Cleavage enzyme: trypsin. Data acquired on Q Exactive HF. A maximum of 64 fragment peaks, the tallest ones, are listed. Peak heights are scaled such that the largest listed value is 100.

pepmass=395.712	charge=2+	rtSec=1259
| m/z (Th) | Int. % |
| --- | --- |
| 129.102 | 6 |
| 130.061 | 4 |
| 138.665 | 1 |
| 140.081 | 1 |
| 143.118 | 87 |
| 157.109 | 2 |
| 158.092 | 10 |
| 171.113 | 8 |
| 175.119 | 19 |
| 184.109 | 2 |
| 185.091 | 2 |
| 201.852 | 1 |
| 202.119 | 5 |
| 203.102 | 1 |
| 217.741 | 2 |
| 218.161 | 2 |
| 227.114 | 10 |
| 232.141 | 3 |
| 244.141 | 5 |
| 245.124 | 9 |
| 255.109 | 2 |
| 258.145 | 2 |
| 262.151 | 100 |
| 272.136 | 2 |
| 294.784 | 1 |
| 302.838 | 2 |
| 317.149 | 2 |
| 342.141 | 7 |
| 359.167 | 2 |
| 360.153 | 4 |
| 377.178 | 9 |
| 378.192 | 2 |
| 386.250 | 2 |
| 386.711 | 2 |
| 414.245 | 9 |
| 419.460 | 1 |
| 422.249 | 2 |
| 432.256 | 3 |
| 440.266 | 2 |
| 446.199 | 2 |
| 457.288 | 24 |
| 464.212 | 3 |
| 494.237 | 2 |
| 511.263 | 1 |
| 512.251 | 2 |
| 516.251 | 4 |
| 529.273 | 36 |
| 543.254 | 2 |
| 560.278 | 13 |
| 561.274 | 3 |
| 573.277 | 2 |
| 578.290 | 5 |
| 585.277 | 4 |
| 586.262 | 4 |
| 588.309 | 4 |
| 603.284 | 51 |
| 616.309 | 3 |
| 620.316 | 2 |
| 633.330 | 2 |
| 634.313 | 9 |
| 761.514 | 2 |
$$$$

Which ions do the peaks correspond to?
175.12 = y1 +R | 262.15 = y2 +S | 377.18 = y3 +D | 620.32 = y5 +SR | 171.11 = b2 +GI | 258.15 = b3 +S | 414.25 = b4 +R | 529.27 = b5 +D | 616.31 = b6 +S | 157.11 = y1-H2O | 158.09 = y1-NH3 | 244.14 = y2-H2O | 245.12 = y2-NH3 | 359.17 = y3-H2O | 360.15 = y3-NH3 | 516.25 = y4-NH3 | 603.28 = y5-NH3 | 511.26 = b5-H2O | 512.25 = b5-NH3 | 143.12 = a2 | 386.25 = a4 | 588.31 = a6 | 272.14 = internal RD | 446.20 = internal SRDS

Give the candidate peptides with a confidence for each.
- GISRDSR (confidence 95%)

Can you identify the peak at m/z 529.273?
m/z 529.273, ion b5, the first 5 residues (GISRD), charge 1+.